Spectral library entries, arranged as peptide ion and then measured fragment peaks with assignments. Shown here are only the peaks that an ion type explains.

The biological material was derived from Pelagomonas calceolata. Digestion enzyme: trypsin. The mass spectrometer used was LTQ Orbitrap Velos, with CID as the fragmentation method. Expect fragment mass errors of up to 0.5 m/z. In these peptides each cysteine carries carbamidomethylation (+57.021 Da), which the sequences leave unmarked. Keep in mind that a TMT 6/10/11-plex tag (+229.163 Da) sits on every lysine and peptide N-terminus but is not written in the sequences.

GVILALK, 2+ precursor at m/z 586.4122
259.20[6] = a1
287.18[43] = b1
358.30[40] = a2
376.32[52] = y1
377.42[8] = y1 iso1
386.27[81] = b2
387.20[16] = b2 iso1
471.39[16] = a3 or y2-H2O
489.39[56] = y2
490.35[13] = y2 iso1
499.36[96] = b3
500.38[18] = b3 iso1
560.49[75] = y3
561.46[19] = y3 iso1
612.46[51] = b4
613.56[17] = b4 iso1
673.53[100] = y4
674.52[32] = y4 iso1
683.52[54] = b5
684.52[21] = b5 iso1
786.64[56] = y5
787.62[26] = y5 iso1
796.62[27] = b6
797.59[16] = b6 iso1
885.71[11] = y6
886.81[5] = y6 iso1
Conf.: 0.99

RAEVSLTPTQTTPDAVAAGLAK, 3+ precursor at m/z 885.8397
376.24[21] = y1
447.33[32] = y2
560.41[17] = y3
617.39[83] = y4
618.40[25] = y4 iso1
656.87[15] = b10++
685.46[18] = b4
688.49[57] = y5
689.42[15] = y5 iso1
707.84[37] = b11++
736.47[12] = y13++
749.20[55] = b12-H2O++
758.15[100] = b12++
759.45[74] = y6
760.49[32] = y6 iso1
835.48[13] = y15++
858.57[16] = y7
899.69[53] = b15++
929.61[27] = y8
930.63[13] = y8 iso1
948.99[51] = b16++
968.49[13] = b7-H2O
984.86[71] = b17++
986.62[49] = b7
987.62[22] = b7 iso1
1105.15[23] = b20++
1140.71[21] = b21++
1141.62[93] = y10
1142.72[47] = y10 iso1
1514.88[11] = b12
Conf.: 0.99

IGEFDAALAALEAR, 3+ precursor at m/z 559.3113
175.24[4] = y1
229.28[3] = y2-NH3
246.14[23] = y2
375.23[42] = y3
376.37[6] = y3 iso1
458.32[2] = b7-H2O++
467.27[100] = b7++
488.34[55] = y4
489.42[12] = y4 iso1
514.95[3] = b8-H2O++
523.97[100] = b8++
529.50[4] = b3
530.53[1] = b3 iso1
594.97[93] = b10++
630.45[64] = y6
631.41[15] = y6 iso1
651.55[61] = b11++
716.14[23] = b12++
743.54[14] = y7
744.67[3] = y7 iso1
751.74[8] = b13++
791.48[9] = b5
792.59[2] = b5 iso1
814.59[3] = y8
862.54[13] = b6
933.57[77] = b7
934.56[26] = b7 iso1
1046.69[2] = b8
1047.69[2] = b8 iso1
Conf.: 0.99

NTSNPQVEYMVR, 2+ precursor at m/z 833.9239
316.37[7] = a1
344.21[20] = b1
417.24[9] = a2
445.24[21] = b2
504.29[7] = a3
514.26[8] = b3-H2O
532.35[30] = b3
533.33[6] = b3 iso1
568.33[69] = y4
569.30[19] = y4 iso1
618.33[15] = a4
628.41[13] = b4-H2O
629.37[14] = b4-NH3
646.38[100] = b4
647.38[28] = b4 iso1
697.43[16] = y5
796.41[14] = y6
871.60[24] = b6
872.57[11] = b6 iso1
924.54[6] = y7
942.55[7] = a7
970.58[20] = b7
971.64[12] = b7 iso1
1021.63[88] = y8
1022.64[49] = y8 iso1
1082.58[7] = b8-NH3
1099.64[39] = b8
1100.61[26] = b8 iso1
1135.65[22] = y9
1136.73[12] = y9 iso1
1222.69[18] = y10
1223.68[15] = y10 iso1
1262.74[15] = b9
1305.61[7] = y11-H2O
1323.75[19] = y11
1324.71[16] = y11 iso1
1393.71[9] = b10
1492.78[23] = b11
1493.78[9] = b11 iso1
Conf.: 0.99